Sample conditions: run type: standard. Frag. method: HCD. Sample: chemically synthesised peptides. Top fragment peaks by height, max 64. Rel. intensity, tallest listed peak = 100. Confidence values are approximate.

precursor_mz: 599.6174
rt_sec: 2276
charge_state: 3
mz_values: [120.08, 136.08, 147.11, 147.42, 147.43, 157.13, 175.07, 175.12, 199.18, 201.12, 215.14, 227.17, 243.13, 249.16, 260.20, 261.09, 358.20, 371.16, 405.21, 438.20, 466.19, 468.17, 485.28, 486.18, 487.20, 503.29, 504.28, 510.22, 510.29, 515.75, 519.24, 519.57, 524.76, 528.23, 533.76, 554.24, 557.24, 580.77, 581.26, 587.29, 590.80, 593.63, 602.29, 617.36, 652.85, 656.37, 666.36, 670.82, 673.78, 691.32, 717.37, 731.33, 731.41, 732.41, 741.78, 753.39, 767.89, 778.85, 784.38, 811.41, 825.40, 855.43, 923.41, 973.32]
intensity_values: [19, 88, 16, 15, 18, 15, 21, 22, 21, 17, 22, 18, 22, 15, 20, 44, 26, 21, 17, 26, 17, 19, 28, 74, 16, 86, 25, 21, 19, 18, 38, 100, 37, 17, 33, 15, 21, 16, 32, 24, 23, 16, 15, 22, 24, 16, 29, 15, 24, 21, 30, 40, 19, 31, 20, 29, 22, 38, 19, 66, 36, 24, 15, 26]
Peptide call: MELDLEPDTSYGGTLR 0.90
Formula: C76H121N19O29S
Measured neutral mass: 1795.830 Da
Explained peaks:
- y(1), 175.12
- y(5), 503.29
- y(6), 666.36
- y(7), 753.39
- y(10)++, 533.76
- b(2), 261.09
- b(5), 602.29
- b(6), 731.33
- y(5)-H2O, 485.28
- y(10)-H2O++, 524.76
- immonium Y, 136.08